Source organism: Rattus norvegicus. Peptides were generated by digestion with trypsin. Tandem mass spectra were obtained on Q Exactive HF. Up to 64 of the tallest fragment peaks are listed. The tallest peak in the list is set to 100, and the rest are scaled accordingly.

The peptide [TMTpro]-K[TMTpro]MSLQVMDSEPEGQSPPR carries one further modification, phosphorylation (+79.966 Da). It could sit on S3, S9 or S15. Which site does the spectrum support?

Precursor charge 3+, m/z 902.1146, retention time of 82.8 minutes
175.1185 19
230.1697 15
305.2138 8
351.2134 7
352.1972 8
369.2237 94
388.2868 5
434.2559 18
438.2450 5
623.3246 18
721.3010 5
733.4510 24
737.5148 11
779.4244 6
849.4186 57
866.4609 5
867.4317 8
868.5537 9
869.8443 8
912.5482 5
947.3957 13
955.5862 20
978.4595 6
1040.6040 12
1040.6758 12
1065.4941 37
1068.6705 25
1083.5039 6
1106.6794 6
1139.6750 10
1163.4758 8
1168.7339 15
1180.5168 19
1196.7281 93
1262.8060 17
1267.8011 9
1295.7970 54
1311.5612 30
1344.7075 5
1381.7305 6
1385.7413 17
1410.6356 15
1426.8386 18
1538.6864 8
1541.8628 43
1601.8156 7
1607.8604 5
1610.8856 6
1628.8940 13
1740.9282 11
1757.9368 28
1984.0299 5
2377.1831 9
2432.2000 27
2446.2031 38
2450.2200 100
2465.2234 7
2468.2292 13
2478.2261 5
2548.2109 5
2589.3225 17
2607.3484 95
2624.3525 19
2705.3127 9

y_8 at 947.3957, b_9 at 1628.8940 and b_10 at 1757.9368 can be matched with the modification on S15, but not with it on S9. The observation of b_5 at 1196.7281, b_6 at 1295.7970 and b_8 at 1541.8628 is consistent with S15 and inconsistent with S3. The modification sits at S15, so the peptide is [TMTpro]-K[TMTpro]MSLQVMDSEPEGQS[Phospho]PPR.

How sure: high, 99%
Marked peaks: 175.1185 y_1 | 305.2138 tag ion | 351.2134 y_3-H2O | 352.1972 y_3-NH3 | 369.2237 y_3 | 438.2450 y_4-H3PO4 | 623.3246 y_6-H3PO4 | 721.3010 y_6 | 737.5148 b_1 | 849.4186 y_8-H3PO4 | 868.5537 b_2 | 947.3957 y_8 | 955.5862 b_3 | 978.4595 y_9-H3PO4 | 1040.6758 a_4 | 1065.4941 y_10-H3PO4 | 1068.6705 b_4 | 1163.4758 y_10 | 1168.7339 a_5 | 1180.5168 y_11-H3PO4 | 1196.7281 b_5 | 1267.8011 a_6 | 1295.7970 b_6 | 1311.5612 y_12-H3PO4 | 1410.6356 y_13-H3PO4 | 1426.8386 b_7 | 1538.6864 y_14-H3PO4 | 1541.8628 b_8 | 1610.8856 b_9-H2O | 1628.8940 b_9 | 1757.9368 b_10 | 1984.0299 b_12